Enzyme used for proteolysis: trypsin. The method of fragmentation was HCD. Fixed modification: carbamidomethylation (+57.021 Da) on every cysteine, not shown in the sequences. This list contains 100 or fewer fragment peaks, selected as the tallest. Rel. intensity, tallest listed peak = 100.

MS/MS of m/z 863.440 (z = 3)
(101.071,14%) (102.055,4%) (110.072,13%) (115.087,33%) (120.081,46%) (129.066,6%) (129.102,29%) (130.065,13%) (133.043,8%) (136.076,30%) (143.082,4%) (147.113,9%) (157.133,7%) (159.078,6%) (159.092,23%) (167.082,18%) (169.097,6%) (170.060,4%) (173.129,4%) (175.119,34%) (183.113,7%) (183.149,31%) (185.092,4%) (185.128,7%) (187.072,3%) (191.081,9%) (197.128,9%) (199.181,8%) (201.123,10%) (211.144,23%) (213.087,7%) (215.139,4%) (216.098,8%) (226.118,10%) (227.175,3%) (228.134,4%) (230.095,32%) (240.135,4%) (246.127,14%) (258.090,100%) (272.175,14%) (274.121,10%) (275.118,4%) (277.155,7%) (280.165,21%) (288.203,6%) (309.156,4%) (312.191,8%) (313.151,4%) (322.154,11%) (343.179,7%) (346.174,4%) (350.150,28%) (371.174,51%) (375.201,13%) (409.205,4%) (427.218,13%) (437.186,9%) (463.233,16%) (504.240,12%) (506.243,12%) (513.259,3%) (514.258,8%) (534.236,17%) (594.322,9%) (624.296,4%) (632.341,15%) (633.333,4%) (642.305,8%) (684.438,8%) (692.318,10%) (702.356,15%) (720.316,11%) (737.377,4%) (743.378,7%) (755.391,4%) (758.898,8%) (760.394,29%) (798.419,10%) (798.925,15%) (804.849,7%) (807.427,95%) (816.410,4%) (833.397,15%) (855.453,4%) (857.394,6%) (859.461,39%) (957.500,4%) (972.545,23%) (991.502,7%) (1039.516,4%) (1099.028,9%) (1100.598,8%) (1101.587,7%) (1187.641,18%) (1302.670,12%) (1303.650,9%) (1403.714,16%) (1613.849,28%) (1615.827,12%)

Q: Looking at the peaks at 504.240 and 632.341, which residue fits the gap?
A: The gap amounts to 128.101; the matching residue is lysine (K) at residue mass 128.095.

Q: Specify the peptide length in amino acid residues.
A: Residue count: 22.

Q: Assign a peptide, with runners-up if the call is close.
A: AAPCIYWLPLTDSQIVQKEAER
ID confidence: good

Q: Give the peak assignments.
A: y1 at 175.119 | y3 at 375.201 | y4 at 504.240 | y5 at 632.341 | y6 at 760.394 | y7 at 859.461 | y8 at 972.545 | y9 at 1100.598 | y10 at 1187.641 | y10(2+) at 594.322 | y11 at 1302.670 | y12 at 1403.714 | y12(2+) at 702.356 | y13(2+) at 758.898 | y14 at 1613.849 | y14(2+) at 807.427 | b2 at 143.082 | b3 at 240.135 | y6-17 at 743.378 | y14-18(2+) at 798.419 | y14-17(2+) at 798.925 | y15-17(2+) at 855.453 | a2 at 115.087 | internal PLT at 312.191 | internal PCI at 371.174 | internal PLTD at 427.218 | internal CIY at 437.186 | internal IYW at 463.233 | internal PCIY at 534.236 | internal PLTDSQ at 642.305 | internal PCIYW at 720.316 | internal PCIYWL at 833.397 | immonium Q at 101.071 | immonium E at 102.055 | immonium C(cam) at 133.043 | immonium Y at 136.076 | immonium W at 159.092

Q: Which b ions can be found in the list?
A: b2 and b3.

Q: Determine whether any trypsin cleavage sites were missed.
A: 1 missed, following K18.

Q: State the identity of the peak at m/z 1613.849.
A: That peak, m/z 1613.849, is y14: the last 14 residues (PLTDSQIVQKEAER), charge 1+.